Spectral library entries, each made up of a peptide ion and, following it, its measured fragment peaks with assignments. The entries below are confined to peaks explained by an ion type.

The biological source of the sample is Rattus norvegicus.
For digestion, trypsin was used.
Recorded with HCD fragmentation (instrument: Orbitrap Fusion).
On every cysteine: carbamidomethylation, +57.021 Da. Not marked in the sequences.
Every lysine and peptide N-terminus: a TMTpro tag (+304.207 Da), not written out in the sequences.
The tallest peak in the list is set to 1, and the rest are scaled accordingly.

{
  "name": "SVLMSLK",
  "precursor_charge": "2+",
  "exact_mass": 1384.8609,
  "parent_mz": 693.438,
  "peak_list": [[201.1235, 0.095, "internal-SL"], [305.2143, 0.544, "tag ion"], [364.2515, 0.120, "a1+"], [392.2464, 0.712, "b1+"], [451.3198, 1.000, "y1+"], [463.3200, 0.084, "a2+"], [473.3045, 0.132, "b2-H2O+"], [491.3148, 0.530, "b2+"], [564.4041, 0.196, "y2+"], [604.3989, 0.562, "b3+"], [651.4362, 0.316, "y3+"], [707.4471, 0.082, "a4+"], [735.4400, 0.307, "b4+"], [782.4764, 0.252, "y4+"], [804.4604, 0.104, "b5-H2O+"], [822.4711, 0.252, "b5+"], [895.5621, 0.114, "y5+"], [935.5555, 0.094, "b6+"], [994.6308, 0.076, "y6+"]]
}
Confidence in the match: 0.99

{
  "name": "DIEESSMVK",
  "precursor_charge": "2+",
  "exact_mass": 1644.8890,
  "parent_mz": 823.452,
  "peak_list": [[243.1342, 0.022, "internal-IE"], [305.2143, 0.227, "tag ion"], [420.2413, 1.000, "b1+"], [451.3199, 0.857, "y1+"], [505.3310, 0.086, "a2+"], [533.3256, 0.244, "b2+"], [550.3885, 0.275, "y2+"], [634.3727, 0.055, "a3+"], [662.3683, 0.356, "b3+"], [681.4290, 0.131, "y3+"], [763.4162, 0.083, "a4+"], [768.4598, 0.108, "y4+"], [791.4112, 0.314, "b4+"], [855.4936, 0.175, "y5+"], [860.4308, 0.074, "b5-H2O+"], [878.4430, 0.172, "b5+"], [937.4798, 0.053, "a6+"], [947.4648, 0.185, "b6-H2O+"], [965.4748, 0.238, "b6+"], [966.5267, 0.041, "y6-H2O+"], [984.5348, 0.081, "y6+"], [1068.5270, 0.053, "a7+"], [1078.5035, 0.114, "b7-H2O+"], [1096.5140, 0.204, "b7+"], [1113.5823, 0.042, "y7+"], [1167.5884, 0.034, "a8+"], [1177.5778, 0.022, "b8-H2O+"], [1195.5829, 0.154, "b8+"], [1226.6597, 0.078, "y8+"]]
}
Confidence in the match: 0.99

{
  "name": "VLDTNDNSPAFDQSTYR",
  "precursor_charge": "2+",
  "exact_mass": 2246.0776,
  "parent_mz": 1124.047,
  "peak_list": [[136.0759, 0.104, "imm(Y)"], [158.0924, 0.059, "y1-NH3+"], [169.0972, 0.055, "internal-PA"], [175.1191, 0.253, "y1+"], [305.2144, 0.322, "tag ion"], [316.1656, 0.040, "internal-PAF"], [321.1555, 0.083, "y2-NH3+"], [338.1823, 0.076, "y2+"], [376.2879, 0.534, "a1+"], [404.2830, 0.843, "b1+"], [431.1929, 0.104, "internal-PAFD"], [439.2310, 0.035, "y3+"], [517.3670, 0.168, "b2+"], [526.2623, 0.082, "y4+"], [559.2507, 0.055, "internal-PAFDQ"], [632.3943, 0.405, "b3+"], [636.3094, 0.182, "y5-H2O+"], [637.2921, 0.147, "y5-NH3+"], [654.3213, 1.000, "y5+"], [733.4402, 0.030, "b4+"], [752.3209, 0.040, "y6-NH3+"], [769.3482, 0.088, "y6+"], [847.4846, 0.053, "b5+"], [916.4149, 0.061, "y7+"], [962.5128, 0.103, "b6+"], [1076.5541, 0.082, "b7+"], [1084.5061, 0.199, "y9+"], [1135.5883, 0.044, "a8+"], [1153.5250, 0.037, "y10-H2O+"], [1163.5840, 0.042, "b8+"], [1171.5321, 0.094, "y10+"], [1268.5524, 0.061, "y11-NH3+"], [1285.5806, 0.346, "y11+"], [1497.6212, 0.033, "y13-NH3+"], [1514.6423, 0.044, "y13+"], [1597.6823, 0.036, "y14-H2O+"], [1615.6970, 0.219, "y14+"], [1730.7235, 0.056, "y15+"], [1843.8016, 0.053, "y16+"]]
}
Confidence in the match: 0.99

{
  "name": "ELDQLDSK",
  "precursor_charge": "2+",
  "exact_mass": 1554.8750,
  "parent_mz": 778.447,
  "peak_list": [[244.0931, 0.050, "internal-DQ"], [305.2147, 0.375, "tag ion"], [357.1771, 0.030, "internal-LDQ"], [406.2626, 0.223, "a1+"], [434.2574, 0.867, "b1+"], [451.3204, 0.366, "y1+"], [519.3464, 0.066, "a2+"], [520.3433, 0.040, "y2-H2O+"], [538.3526, 1.000, "y2+"], [547.3415, 0.210, "b2+"], [635.3679, 0.033, "y3-H2O+"], [653.3796, 0.258, "y3+"], [662.3688, 0.816, "b3+"], [762.4311, 0.068, "a4+"], [766.4632, 0.113, "y4+"], [790.4268, 0.374, "b4+"], [875.5164, 0.046, "a5+"], [876.5125, 0.112, "y5-H2O+"], [877.4943, 0.125, "y5-NH3+"], [894.5224, 0.166, "y5+"], [903.5121, 0.129, "b5+"], [1000.5274, 0.030, "b6-H2O+"], [1009.5482, 0.070, "y6+"], [1018.5388, 0.393, "b6+"], [1105.5681, 0.040, "b7+"], [1122.6323, 0.093, "y7+"]]
}
Confidence in the match: 0.99